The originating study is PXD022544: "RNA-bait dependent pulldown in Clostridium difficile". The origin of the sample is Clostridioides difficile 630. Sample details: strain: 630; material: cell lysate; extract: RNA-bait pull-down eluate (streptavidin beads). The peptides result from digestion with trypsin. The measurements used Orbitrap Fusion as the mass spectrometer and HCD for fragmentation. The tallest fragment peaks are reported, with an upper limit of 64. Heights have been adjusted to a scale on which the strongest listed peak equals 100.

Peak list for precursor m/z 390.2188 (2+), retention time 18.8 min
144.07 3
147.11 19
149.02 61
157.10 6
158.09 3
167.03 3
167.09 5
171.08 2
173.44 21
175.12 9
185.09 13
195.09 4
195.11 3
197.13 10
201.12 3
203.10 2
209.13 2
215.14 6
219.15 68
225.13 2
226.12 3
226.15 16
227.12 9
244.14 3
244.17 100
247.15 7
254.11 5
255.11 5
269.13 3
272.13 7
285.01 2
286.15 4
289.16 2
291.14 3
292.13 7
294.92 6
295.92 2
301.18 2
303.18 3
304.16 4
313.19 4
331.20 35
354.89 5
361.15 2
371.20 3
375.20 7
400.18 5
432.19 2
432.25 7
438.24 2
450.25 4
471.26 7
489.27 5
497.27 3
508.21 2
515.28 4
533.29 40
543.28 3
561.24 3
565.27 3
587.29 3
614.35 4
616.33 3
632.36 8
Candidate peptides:
#1 FVTTSPK 0.99
Mods: none; Elemental formula: C36H58N8O11; Share of listed intensity explained: 56%; Backbone bonds with an ion: 6 of 6; Stretches of unproven order: none
Matched peaks:
mz,ion
147.11,y(1)+
157.10,internal-SP-CO
185.09,internal-SP
201.12,internal-VT
203.10,internal-TT
219.15,a(2)+
226.15,y(2)-H2O+
244.17,y(2)+
247.15,b(2)+
313.19,y(3)-H2O+
331.20,y(3)+
432.25,y(4)+
515.28,y(5)-H2O+
533.29,y(5)+
614.35,y(6)-H2O+
632.36,y(6)+